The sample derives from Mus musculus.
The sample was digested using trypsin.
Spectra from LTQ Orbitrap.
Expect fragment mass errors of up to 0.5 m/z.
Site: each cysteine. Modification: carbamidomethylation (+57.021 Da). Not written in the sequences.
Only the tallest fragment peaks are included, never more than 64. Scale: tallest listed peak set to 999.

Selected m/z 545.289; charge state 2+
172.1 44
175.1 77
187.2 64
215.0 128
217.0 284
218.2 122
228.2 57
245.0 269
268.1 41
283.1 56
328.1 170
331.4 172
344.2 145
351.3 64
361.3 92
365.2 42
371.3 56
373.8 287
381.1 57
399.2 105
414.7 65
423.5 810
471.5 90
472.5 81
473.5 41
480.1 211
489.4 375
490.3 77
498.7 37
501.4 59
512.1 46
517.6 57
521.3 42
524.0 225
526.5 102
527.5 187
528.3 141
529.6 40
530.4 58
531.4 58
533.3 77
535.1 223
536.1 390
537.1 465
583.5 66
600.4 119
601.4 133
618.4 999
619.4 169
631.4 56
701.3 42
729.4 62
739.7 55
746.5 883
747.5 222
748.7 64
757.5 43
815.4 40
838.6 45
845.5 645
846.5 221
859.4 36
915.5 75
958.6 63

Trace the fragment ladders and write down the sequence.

For precursor m/z 545.289 and charge 2+: neutral mass 1088.563 Da.

Start at 19.018 (water plus a proton) and follow the y series from the C-terminus:
y1 175.1: +156.1 = R
y 361.3: +186.2 = a gap (could be W, or A + D, or E + G, or S + V, in either order)
y 489.4: +128.1 = K/Q
y 618.4: +129.0 = E
y 746.5: +128.1 = K/Q
y 845.5: +99.0 = V
y 958.6: +113.1 = L/I
Spacing between the final y ion and MH+: 131.0 = M

b series, reading in from the N-terminus, initial value a proton (1.007):
b2 245.0: +244.0 = a gap (could be D + E, or F + P, or L/I + M, or M(+15.99) + P, in either order)
b3 344.2: +99.2 = V
b5 601.4: +257.2 = a gap (could be A + W, or C(+57.02) + P, or E + K/Q, or R + T, in either order)
b 915.5: +314.1 = a gap (could be K/Q + W, in either order)
(MH+ - H2O) less the final b ion: 156.1 = R

Combined: MLV(K/Q)E(K/Q){186.2}R. These steps give only the mass of each gap. L = Leu or Ile.

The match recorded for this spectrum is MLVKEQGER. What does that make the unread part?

- GE: calculated 186.064, observed 186.2
Total: 1088.565 Da calculated, 1088.563 Da from the precursor.

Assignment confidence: almost certain, 99%
What each peak is: [(175.1, "y1"), (361.3, "y3"), (489.4, "y4"), (618.4, "y5"), (746.5, "y6"), (373.8, "y6++"), (845.5, "y7"), (423.5, "y7++"), (958.6, "y8"), (480.1, "y8++"), (245.0, "b2"), (344.2, "b3"), (601.4, "b5"), (915.5, "b8"), (583.5, "b5-H2O"), (217.0, "a2"), (536.1, "parent-H2O++"), (490.3, "y4 13C"), (619.4, "y5 13C"), (747.5, "y6 13C"), (846.5, "y7 13C")]